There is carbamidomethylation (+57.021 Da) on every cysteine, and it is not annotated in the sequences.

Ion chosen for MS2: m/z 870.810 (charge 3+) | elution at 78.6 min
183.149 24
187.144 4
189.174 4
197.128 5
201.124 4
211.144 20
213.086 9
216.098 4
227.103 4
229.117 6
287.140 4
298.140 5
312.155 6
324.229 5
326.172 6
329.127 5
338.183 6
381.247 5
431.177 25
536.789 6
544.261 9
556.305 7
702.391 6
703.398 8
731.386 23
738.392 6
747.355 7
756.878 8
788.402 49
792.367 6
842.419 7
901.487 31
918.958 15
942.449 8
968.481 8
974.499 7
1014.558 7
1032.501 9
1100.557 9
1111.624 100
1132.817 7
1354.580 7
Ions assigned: {"183.15": "internal IP-CO", "201.12": "internal SL", "211.14": "internal IP", "229.12": "internal VE", "324.23": "internal IPI", "329.13": "b3-H2O", "338.18": "y2", "381.25": "internal PILG", "556.31": "y10 2+", "731.39": "y6", "788.40": "y7", "842.42": "b8-H2O", "901.49": "y8", "1014.56": "y9", "1111.62": "y10"}
Assignment: CSVELASLLVADQIPILGPPAQYR - 90%
Formula: C117H192N30O35S
Theoretical neutral mass: 2609.3887 Da
Intensity explained: 60%
Bonds covered: 6 of 23
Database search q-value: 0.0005
Taxon: Homo sapiens
Neutral mass: 2609.408 Da
Stretches of unproven order: C1-I14, P19-Q22, Y23-R24

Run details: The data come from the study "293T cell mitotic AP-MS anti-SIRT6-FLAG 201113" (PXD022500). The sample comes from Homo sapiens. Sample details: strain: HEK293T; material: cells; treatment: paclitaxel (mitotic arrest); time: mitosis; medium: DMEM with 10% fetal bovine serum; extract: anti-FLAG immunoprecipitation, in-gel digest. enzyme=trypsin. Data were collected with HCD fragmentation on Q Exactive HF.